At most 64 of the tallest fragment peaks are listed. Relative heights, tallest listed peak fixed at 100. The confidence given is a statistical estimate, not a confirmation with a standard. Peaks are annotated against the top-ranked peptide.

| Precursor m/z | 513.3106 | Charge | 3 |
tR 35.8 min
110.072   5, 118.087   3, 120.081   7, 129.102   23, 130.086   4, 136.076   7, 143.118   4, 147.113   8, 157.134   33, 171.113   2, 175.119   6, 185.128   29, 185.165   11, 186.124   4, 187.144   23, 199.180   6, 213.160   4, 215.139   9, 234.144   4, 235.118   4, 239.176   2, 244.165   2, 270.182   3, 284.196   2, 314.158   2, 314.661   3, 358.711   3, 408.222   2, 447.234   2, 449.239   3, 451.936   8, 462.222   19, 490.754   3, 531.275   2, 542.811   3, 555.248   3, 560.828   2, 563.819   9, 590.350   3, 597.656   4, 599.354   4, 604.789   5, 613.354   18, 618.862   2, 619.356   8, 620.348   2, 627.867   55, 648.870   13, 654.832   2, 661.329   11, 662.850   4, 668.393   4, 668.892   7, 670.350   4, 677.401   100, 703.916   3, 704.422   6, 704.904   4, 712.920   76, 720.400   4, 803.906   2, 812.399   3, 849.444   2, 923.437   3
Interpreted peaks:
129.102  y1-H2O
130.086  y1-NH3
143.118  internal-AV-CO
147.113  y1
157.134  a2
171.113  internal-AV
185.128  b2
270.182  internal-VGL
284.196  b3
451.936  y13+++
531.275  y5
542.811  y10++
590.350  y11-H2O++
599.354  y11++
618.862  y12-H2O++
619.356  y12-NH3++
627.867  y12++
668.393  y13-H2O++
668.892  y13-NH3++
670.350  y6-NH3
677.401  y13++
703.916  y14-H2O++
712.920  y14++
Suggested sequence: LAVGLIAGRRPEGTK [confident]
Modified residues: none
Precursor error: -0.0 ppm
Matched intensity: 63%
Backbone bonds with an ion: 7 of 14
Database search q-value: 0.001
Neutral mass: 1536.910 Da

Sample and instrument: The sample derives from Mus musculus. Sample details: strain: NRAS-mutated mouse melanoma cells; material: cultured melanoma cells; medium: HAM F-12 with 10% fetal bovine serum; extract: anti-ARAF immunoprecipitation, on-bead tryptic digest. Proteins were proteolysed with trypsin. Fragmentation: HCD; instrument: Q Exactive HF-X.